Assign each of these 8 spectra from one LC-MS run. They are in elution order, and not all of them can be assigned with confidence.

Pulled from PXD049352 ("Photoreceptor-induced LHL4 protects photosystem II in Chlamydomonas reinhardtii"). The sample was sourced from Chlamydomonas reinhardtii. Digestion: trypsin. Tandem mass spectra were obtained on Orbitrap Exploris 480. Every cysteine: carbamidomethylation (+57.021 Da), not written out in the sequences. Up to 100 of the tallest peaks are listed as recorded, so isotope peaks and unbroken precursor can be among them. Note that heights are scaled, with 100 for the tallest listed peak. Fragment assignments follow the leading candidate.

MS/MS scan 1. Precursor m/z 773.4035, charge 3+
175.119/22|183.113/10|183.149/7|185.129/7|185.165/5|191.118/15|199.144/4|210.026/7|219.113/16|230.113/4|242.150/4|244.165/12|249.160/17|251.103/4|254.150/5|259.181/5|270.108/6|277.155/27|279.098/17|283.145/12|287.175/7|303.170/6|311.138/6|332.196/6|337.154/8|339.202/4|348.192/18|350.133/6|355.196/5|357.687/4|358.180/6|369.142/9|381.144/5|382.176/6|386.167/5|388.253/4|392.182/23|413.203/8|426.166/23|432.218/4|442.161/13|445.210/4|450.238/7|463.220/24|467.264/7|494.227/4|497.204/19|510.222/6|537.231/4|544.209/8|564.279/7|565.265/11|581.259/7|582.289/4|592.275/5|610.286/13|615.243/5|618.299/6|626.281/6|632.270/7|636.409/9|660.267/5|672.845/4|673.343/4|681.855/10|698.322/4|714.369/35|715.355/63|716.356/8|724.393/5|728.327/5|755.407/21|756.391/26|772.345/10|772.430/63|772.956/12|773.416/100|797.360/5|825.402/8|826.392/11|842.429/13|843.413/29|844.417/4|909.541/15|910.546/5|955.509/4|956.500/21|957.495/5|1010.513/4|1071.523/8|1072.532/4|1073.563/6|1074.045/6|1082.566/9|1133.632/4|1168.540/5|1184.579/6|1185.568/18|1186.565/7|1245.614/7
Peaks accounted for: 715.355 = y5; 843.413 = y6; 175.119 = y1; 956.500 = y7; 1185.568 = y9; 826.392 = y6-17; 681.855 = b13(2+); 1082.566 = y18(2+); 1071.523 = y8; 825.402 = y6-18; 716.356 = y5+i; 413.203 = y6-18(2+); 1186.565 = y9+i; 618.299 = y4; 358.180 = y5(2+); 1074.045 = y18-17(2+); 1073.563 = y18-18(2+); 1168.540 = y9-17; 957.495 = y7+i; 339.202 = int(IQP); 432.218 = y3; 844.417 = y6+i; 673.343 = b13-17(2+); 698.322 = y5-17; 1133.632 = b11; 1072.532 = y8+i; 537.231 = b6; 672.845 = b13-18(2+)
First choice: GPN(-nh3)GLDLNKLKNDIQPWQER
How sure: 0.45
Other candidates: GPNGLDLN(-nh3)KLKNDIQPWQER (0.20)
Localization is not certain.

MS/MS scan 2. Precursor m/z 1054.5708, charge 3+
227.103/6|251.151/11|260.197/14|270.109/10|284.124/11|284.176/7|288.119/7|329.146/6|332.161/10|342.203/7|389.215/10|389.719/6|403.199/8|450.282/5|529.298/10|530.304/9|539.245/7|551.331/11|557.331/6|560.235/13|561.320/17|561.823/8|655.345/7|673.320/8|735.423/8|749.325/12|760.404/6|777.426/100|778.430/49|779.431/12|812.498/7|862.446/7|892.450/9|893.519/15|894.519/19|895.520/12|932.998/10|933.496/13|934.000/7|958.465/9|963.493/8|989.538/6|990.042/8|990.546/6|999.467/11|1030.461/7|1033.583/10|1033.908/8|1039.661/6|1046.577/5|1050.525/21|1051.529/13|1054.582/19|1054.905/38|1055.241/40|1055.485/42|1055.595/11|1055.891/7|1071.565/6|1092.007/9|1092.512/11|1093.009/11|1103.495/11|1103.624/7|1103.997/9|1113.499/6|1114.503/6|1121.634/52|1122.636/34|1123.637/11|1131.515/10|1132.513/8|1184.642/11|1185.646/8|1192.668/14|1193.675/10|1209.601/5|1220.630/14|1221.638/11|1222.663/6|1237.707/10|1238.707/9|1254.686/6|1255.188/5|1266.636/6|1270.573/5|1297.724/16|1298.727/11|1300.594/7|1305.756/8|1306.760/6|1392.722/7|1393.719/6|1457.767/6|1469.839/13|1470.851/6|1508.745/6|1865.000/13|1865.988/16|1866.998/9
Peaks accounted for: 1121.634 = y10; 1122.636 = y10+i; 561.320 = y10(2+); 1865.988 = y17+i; 1297.724 = b12; 260.197 = y2; 1192.668 = y11; 933.496 = y17(2+)+i; 1865.000 = y17; 560.235 = int(PEGFE); 284.124 = int(PEG); 1184.642 = b11; 1298.727 = b12+i; 1123.637 = y10+2i; 1193.675 = y11+i; 932.998 = y17(2+); 958.465 = b9; 1866.998 = y17+2i; 1185.646 = b11+i; 403.199 = int(VGM(ox)V); 673.320 = int(PEGFEL); 990.042 = y18(2+)+i; 1305.756 = y12; 561.823 = y10(2+)+i; 934.000 = y17(2+)+2i; 812.498 = y7; 655.345 = b6; 539.245 = b5-17; 1103.624 = y10-18; 1071.565 = b10; 329.146 = b3; 989.538 = y18(2+); 1306.760 = y12+i; 990.546 = y18(2+)+2i; 557.331 = y5
First choice: (fo)-KGDLNVGM(ox)VLILPEGFELAPPDRVPAEIK
How sure: 0.40

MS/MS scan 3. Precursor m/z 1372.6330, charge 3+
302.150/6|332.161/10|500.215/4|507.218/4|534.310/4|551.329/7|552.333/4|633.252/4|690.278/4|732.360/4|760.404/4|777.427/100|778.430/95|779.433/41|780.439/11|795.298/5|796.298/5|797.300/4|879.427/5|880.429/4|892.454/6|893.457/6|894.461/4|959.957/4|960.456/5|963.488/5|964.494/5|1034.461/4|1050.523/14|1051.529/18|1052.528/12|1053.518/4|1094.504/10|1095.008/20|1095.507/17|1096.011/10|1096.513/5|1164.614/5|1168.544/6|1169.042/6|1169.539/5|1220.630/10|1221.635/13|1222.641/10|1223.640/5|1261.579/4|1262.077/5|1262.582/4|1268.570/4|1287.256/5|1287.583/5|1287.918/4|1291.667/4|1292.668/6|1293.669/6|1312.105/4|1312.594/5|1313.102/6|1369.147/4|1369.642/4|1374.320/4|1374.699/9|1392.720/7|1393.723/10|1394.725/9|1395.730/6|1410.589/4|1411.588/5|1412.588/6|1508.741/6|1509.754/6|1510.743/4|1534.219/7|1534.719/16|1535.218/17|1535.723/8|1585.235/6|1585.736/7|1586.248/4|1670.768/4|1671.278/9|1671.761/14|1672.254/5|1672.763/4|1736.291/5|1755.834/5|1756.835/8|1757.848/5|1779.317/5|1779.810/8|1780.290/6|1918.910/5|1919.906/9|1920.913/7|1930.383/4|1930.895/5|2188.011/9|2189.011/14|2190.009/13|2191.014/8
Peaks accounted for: 777.427 = y6; 778.430 = y6+i; 779.433 = y6+2i; 1051.529 = y9+i; 1050.523 = y9; 1221.635 = y11+i; 1052.528 = y9+2i; 780.439 = y6+3i; 1220.630 = y11; 1393.723 = y13+i; 332.161 = int(PFS); 1222.641 = y11+2i; 1394.725 = y13+2i; 1374.699 = y13-18; 551.329 = y4; 1392.720 = y13; 1292.668 = y12+i; 1293.669 = y12+2i; 893.457 = y7+i; 892.454 = y7; 1395.730 = y13+3i; 302.150 = int(GPF); 964.494 = y8+i; 963.488 = y8; 1223.640 = y11+3i; 894.461 = y7+2i; 633.252 = int(PFSEGD); 1291.667 = y12; 534.310 = y4-17; 552.333 = y4+i; 760.404 = y6-17
First choice: FLGPFSEGDTPAYLTGEFPGDYGW(kyn)DTAGLSADPETFKR
How sure: 0.35

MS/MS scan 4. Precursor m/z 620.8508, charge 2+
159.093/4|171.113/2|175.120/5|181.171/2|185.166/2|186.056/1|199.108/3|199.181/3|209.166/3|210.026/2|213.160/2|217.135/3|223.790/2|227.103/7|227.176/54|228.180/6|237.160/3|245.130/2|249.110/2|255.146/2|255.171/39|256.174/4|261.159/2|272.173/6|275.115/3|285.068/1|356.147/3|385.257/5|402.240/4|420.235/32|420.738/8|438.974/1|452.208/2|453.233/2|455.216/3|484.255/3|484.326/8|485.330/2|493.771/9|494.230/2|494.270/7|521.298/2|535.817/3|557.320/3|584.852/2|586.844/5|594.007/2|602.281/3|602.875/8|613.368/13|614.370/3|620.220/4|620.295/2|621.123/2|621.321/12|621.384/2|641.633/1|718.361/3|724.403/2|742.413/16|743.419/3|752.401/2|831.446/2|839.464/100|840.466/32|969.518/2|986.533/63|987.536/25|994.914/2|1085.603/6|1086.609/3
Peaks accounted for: 839.464 = y7; 986.533 = y8; 227.176 = a2; 255.171 = b2; 420.235 = y7(2+); 840.466 = y7+i; 987.536 = y8+i; 742.413 = y6; 613.368 = y5; 493.771 = y8(2+); 484.326 = y4; 420.738 = y7(2+)+i; 494.270 = y8(2+)+i; 227.103 = int(PE); 272.173 = y2; 1085.603 = y9; 228.180 = a2+i; 175.120 = y1; 385.257 = y3; 256.174 = b2+i; 402.240 = b3; 743.419 = y6+i; 199.108 = int(PE-28); 455.216 = int(PEEV); 356.147 = int(PEE); 217.135 = int(FP-28); 1086.609 = y9+i; 237.160 = b2-18; 614.370 = y5+i; 185.166 = int(VL-28); 485.330 = y4+i; 213.160 = int(VL); 255.146 = y2-17; 724.403 = y6-18; 245.130 = int(FP)
First choice: (ac)-LVFPEEVLPR
How sure: 0.75

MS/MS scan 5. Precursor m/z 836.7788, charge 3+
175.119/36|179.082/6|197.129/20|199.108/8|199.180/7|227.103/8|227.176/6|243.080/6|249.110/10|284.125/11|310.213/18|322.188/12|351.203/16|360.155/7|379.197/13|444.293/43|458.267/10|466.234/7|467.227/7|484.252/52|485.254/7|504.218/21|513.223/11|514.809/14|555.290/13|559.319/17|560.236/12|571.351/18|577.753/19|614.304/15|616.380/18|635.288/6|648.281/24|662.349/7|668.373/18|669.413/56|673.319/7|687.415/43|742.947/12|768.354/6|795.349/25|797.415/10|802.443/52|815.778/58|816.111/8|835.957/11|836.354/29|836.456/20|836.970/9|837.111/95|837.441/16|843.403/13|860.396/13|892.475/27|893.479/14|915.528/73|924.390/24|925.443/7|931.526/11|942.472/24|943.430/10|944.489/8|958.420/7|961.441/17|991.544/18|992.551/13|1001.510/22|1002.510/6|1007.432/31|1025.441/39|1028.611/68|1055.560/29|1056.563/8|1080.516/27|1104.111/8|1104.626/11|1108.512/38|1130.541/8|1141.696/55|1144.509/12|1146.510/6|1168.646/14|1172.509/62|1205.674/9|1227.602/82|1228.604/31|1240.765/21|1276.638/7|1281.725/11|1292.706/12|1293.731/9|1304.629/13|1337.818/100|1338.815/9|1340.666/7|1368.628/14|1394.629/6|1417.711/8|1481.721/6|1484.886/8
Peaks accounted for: no ion series assigned
First choice: no confident match

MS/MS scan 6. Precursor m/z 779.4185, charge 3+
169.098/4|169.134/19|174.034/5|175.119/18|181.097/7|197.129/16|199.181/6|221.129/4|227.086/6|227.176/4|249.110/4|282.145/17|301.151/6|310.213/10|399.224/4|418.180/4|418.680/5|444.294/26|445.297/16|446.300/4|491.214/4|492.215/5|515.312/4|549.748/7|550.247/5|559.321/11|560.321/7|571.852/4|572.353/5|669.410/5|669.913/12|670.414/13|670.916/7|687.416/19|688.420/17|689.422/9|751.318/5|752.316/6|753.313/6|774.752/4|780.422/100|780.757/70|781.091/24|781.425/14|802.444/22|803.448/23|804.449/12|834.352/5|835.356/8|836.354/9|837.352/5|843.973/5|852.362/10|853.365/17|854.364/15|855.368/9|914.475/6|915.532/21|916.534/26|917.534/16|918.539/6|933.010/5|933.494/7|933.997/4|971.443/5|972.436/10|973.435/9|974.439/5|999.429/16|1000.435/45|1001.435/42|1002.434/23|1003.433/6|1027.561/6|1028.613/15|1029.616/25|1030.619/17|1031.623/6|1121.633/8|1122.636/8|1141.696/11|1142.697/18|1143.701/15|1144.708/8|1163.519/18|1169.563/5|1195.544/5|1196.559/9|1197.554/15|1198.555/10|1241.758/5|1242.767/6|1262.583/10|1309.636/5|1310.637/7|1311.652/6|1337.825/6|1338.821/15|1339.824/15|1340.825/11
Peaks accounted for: 444.294 = y4; 803.448 = y7+i; 802.444 = y7; 915.532 = y8; 687.416 = y6; 175.119 = y1; 282.145 = b3-64; 688.420 = y6+i; 999.429 = b8; 445.297 = y4+i; 1028.613 = y9; 804.449 = y7+2i; 559.321 = y5; 1141.696 = y10; 310.213 = int(PVL); 852.362 = b7; 689.422 = y6+2i; 560.321 = y5+i; 181.097 = b2-64; 1337.825 = y12; 227.086 = b2-18; 301.151 = int(KDG); 834.352 = b7-18; 669.410 = y12(2+); 751.318 = b6; 1195.544 = b10; 446.300 = y4+2i
First choice: M(ox)PTFFE(-h2o)TFPVLLLDKDGIVR
How sure: 0.50
Other candidates: M(ox)PT(-h2o)FFETFPVLLLDKDGIVR (0.20); M(ox)PTFFET(-h2o)FPVLLLDKDGIVR (0.10)
Localization is not certain.

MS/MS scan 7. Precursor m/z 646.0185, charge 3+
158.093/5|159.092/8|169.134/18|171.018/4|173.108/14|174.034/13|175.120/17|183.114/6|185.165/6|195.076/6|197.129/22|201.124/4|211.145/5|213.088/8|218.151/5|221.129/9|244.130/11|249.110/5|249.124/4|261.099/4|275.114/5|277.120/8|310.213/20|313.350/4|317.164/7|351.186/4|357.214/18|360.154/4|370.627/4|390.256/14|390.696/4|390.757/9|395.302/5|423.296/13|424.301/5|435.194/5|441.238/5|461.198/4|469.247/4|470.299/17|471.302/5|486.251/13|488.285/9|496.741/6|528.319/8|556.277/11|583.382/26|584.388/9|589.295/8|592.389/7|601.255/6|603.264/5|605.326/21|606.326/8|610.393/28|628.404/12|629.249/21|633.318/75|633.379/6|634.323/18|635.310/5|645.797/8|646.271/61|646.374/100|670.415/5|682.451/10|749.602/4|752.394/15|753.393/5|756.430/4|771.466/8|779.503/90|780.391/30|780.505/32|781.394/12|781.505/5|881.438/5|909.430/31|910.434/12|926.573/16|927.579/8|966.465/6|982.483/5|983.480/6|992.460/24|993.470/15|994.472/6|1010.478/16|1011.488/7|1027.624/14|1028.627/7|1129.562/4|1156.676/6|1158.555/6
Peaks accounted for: 779.503 = y7; 633.318 = b5; 780.505 = y7+i; 909.430 = b7; 780.391 = b6; 583.382 = y5; 992.460 = b8-18; 197.129 = int(PV); 605.326 = a5; 310.213 = int(PVL); 634.323 = b5+i; 169.134 = int(PV-28); 357.214 = y3; 470.299 = y4; 1010.478 = b8; 926.573 = y8; 752.394 = a6; 993.470 = b8-18+i; 1027.624 = y9; 390.256 = y7(2+); 423.296 = int(PVLL); 486.251 = b4; 781.394 = b6+i; 910.434 = b7+i; 244.130 = y2; 682.451 = y6; 390.757 = y7(2+)+i; 221.129 = int(TF-28); 584.388 = y5+i; 277.120 = int(FE); 927.579 = y8+i; 606.326 = a5+i; 1011.488 = b8+i; 1028.627 = y9+i; 317.164 = b5(2+); 994.472 = b8-18+2i; 496.741 = b8-18(2+); 983.480 = a8+i; 982.483 = a8; 881.438 = a7; 753.393 = a6+i; 424.301 = int(PVLL)+i; 471.302 = y4+i; 781.505 = y7+2i; 249.124 = int(TF); 390.696 = b6(2+)
First choice: RMPTFFETFPVLLLD(-h2o)K
How sure: 0.90
Molecular formula: C94H142N20O22S; Precursor error: +0.4 ppm; Stretches of unproven order: R1-T4, D15-K16

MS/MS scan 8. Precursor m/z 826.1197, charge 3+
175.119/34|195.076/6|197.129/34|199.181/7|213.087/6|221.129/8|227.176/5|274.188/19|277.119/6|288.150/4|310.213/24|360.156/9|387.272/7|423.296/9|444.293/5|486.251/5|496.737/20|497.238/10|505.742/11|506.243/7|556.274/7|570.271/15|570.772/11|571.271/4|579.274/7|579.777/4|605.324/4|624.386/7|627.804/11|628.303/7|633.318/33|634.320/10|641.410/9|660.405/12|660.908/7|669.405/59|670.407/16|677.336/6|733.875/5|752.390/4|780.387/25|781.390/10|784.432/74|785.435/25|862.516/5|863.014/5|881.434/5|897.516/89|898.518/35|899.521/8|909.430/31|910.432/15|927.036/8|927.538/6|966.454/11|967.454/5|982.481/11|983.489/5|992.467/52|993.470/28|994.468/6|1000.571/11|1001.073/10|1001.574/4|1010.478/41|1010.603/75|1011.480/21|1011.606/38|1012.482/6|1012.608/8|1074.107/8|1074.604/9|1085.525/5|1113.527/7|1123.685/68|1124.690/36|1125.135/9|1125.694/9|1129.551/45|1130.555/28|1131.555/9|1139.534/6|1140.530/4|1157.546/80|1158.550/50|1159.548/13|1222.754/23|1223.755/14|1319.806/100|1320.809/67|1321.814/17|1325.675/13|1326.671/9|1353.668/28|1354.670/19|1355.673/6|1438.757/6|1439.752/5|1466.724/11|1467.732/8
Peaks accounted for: 1319.806 = y12; 897.516 = y8; 1157.546 = b9; 1010.603 = y9; 784.432 = y7; 1123.685 = y10; 1320.809 = y12+i; 669.405 = y6; 992.467 = b8-18; 1158.550 = b9+i; 1129.551 = a9; 1010.478 = b8; 1011.606 = y9+i; 1124.690 = y10+i; 898.518 = y8+i; 175.119 = y1; 197.129 = int(PV); 633.318 = b5; 909.430 = b7; 1353.668 = b11; 993.470 = b8-18+i; 1130.555 = a9+i; 785.435 = y7+i; 780.387 = b6; 310.213 = int(PVL); 1222.754 = y11; 1011.480 = b8+i; 496.737 = b8-18(2+); 274.188 = y2; 1354.670 = b11+i; 1321.814 = y12+2i; 670.407 = y6+i; 570.271 = b9-18(2+); 910.432 = b7+i; 1223.755 = y11+i; 1159.548 = b9+2i; 1325.675 = a11; 660.405 = y12(2+); 570.772 = b9-18(2+)+i; 627.804 = b10(2+); 982.481 = a8; 505.742 = b8(2+); 781.390 = b6+i; 497.238 = b8-18(2+)+i; 634.320 = b5+i; 1326.671 = a11+i; 1125.694 = y10+2i; 1131.555 = a9+2i; 423.296 = int(PVLL); 1012.608 = y9+2i; 899.521 = y8+2i; 506.243 = b8(2+)+i; 199.181 = int(LL-28); 387.272 = y3; 660.908 = y12(2+)+i; 628.303 = b10(2+)+i; 579.274 = b9(2+); 1355.673 = b11+2i; 677.336 = b11(2+); 994.468 = b8-18+2i; 1012.482 = b8+2i; 277.119 = int(FE); 1139.534 = b9-18; 227.176 = int(LL); 444.293 = y4; 486.251 = b4; 983.489 = a8+i; 881.434 = a7; 733.875 = b12(2+); 605.324 = a5; 1140.530 = b9-18+i; 288.150 = b2; 752.390 = a6; 571.271 = b9-18(2+)+2i; 579.777 = b9(2+)+i
First choice: RMPTFFETFPVLLLDKD(-h2o)GIVR
How sure: 0.35